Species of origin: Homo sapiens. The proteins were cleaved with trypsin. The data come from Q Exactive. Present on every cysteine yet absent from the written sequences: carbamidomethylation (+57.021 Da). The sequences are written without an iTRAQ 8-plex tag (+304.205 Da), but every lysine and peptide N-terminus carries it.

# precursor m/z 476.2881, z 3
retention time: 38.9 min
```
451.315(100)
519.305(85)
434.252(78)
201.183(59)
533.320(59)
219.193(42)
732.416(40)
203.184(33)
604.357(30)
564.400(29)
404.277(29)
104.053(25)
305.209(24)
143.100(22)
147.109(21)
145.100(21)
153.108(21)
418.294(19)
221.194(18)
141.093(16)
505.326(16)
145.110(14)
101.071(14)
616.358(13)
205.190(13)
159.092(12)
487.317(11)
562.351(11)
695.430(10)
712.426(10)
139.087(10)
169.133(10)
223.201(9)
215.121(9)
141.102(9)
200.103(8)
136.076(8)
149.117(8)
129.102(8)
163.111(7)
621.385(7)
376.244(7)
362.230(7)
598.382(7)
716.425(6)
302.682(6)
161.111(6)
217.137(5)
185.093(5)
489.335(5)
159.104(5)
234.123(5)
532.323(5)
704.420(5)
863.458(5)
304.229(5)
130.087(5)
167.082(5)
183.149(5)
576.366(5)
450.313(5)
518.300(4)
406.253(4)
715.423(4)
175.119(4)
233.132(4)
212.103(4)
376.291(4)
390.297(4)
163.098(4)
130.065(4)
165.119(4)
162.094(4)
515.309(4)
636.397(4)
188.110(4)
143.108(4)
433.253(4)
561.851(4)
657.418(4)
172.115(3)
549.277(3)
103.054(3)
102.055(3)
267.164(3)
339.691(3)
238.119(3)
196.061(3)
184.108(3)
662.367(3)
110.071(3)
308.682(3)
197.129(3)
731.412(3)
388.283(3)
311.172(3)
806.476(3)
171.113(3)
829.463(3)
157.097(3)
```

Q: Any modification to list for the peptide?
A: No, nothing to report.

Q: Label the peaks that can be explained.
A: 451.315: y1; 564.400: y2; 434.252: b1; 533.320: b2; 604.357: b3; 732.416: b4; 863.458: b5; 806.476: y4-NH3; 515.309: b2-H2O; 505.326: a2; 576.366: a3; 704.420: a4; 101.071: immonium Q; 102.055: immonium E; 104.053: immonium M; 305.209: intact tag

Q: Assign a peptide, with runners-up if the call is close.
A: EVAQMLK, very strong
Another precursor seems to contribute: VDPVNFK, 3+, precursor 476.29. Ions: 519.305: b2; 598.382: y2; 616.358: b3; 712.426: y3; 715.423: b4; 829.463: b5